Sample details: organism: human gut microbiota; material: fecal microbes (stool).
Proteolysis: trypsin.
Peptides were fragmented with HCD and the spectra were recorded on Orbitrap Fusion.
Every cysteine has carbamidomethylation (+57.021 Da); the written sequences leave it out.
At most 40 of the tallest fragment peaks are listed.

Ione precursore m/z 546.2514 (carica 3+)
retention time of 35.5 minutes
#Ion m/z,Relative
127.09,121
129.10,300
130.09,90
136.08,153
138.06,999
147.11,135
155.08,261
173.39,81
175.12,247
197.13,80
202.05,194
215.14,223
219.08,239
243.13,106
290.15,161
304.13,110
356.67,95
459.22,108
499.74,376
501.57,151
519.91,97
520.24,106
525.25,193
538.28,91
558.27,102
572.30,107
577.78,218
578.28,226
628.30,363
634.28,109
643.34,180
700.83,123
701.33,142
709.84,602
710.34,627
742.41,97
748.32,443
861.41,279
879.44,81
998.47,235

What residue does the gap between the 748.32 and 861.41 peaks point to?
Subtraction gives 113.09, which matches the residue mass of leucine or isoleucine (L/I) (113.08).

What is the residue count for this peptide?
14 residues.

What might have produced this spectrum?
{"AM[Oxidation]YTGVHINNTEDR": 0.99}

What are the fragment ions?
710.34 -> y12²⁺ isotope, 709.84 -> y12²⁺, 748.32 -> y6, 499.74 -> y8²⁺, 628.30 -> y11²⁺, 861.41 -> y7, 155.08 -> b2-CH4SO, 175.12 -> y1, 219.08 -> b2, 998.47 -> y8, 578.28 -> y10²⁺ isotope, 577.78 -> y10²⁺, 290.15 -> y2, 136.08 -> immonium Y, 701.33 -> y12-H2O²⁺ isotope, 700.83 -> y12-H2O²⁺, 634.28 -> y5

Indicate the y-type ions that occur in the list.
y1, y2, y5, y6, y7, y8, y10, y11 and y12.

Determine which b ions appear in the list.
b2.